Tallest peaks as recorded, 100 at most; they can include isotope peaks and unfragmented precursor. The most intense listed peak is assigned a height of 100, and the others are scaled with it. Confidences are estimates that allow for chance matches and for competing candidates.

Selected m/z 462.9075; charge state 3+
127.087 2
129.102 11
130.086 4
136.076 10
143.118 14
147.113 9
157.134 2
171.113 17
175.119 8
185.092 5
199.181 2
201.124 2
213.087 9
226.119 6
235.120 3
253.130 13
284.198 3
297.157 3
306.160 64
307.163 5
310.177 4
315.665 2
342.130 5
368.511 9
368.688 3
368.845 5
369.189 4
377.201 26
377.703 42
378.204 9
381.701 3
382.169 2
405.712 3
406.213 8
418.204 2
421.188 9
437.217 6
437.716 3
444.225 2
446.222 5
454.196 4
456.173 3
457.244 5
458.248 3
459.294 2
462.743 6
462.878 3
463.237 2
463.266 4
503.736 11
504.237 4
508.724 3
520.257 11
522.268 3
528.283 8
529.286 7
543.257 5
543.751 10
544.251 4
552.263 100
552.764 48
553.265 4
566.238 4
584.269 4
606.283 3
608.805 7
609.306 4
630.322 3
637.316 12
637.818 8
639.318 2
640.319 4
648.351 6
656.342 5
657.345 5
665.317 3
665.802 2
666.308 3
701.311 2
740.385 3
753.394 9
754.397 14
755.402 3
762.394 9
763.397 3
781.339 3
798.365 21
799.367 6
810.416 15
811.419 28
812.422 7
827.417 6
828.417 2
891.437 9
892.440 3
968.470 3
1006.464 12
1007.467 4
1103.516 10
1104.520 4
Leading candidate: LGLPDENKVDMR
Posterior probability: 99%
Molecular formula: C58H99N17O20S
Bond coverage: 11 of 11
Precursor neutral mass: 1385.701 Da
Stretches of unproven order: none
Assigned peaks: {"175.119": "y1", "306.160": "y2", "421.188": "y3", "520.257": "y4", "648.351": "y5", "762.394": "y6", "381.701": "y6++", "891.437": "y7", "446.222": "y7++", "1006.464": "y8", "503.736": "y8++", "1103.516": "y9", "552.263": "y9++", "368.511": "y9+++", "608.805": "y10++", "637.316": "y11++", "171.113": "b2", "284.198": "b3", "437.217": "y7-H2O++", "543.257": "y9-H2O++", "543.751": "y9-NH3++", "143.118": "a2", "185.092": "int. PD-CO", "213.087": "int. PD", "342.130": "int. PDE", "456.173": "int. PDEN", "584.269": "int. PDENK", "307.163": "y2 13C", "368.845": "y9+++ 13C", "437.716": "y7-H2O++ 13C", "504.237": "y8++ 13C", "544.251": "y9-NH3++ 13C", "552.764": "y9++ 13C", "553.265": "y9++ 13C2", "609.306": "y10++ 13C", "637.818": "y11++ 13C", "763.397": "y6 13C", "892.440": "y7 13C", "1007.467": "y8 13C", "1104.520": "y9 13C"}
Probably mixed in: LGPQAFYK, charge 2, m/z 462.25; its peaks: y1 147.113, y2 310.177, y3 457.244, y4 528.283, y5 656.342, y6 753.394, y7 810.416

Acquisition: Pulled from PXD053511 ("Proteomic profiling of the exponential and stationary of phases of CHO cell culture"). Organism(s): Cricetulus griseus. The sample: strain: CHO-K1GS (non-antibody producing); material: cell pellet; medium: CD FortiCHO with 4 mM L-glutamine; treatment: cycloheximide before harvest; dose: 100 µg/ml for 5 min; time: 96 h (exponential phase). Proteins were cut into peptides with trypsin. Spectra were acquired by HCD fragmentation; the instrument was Orbitrap Eclipse.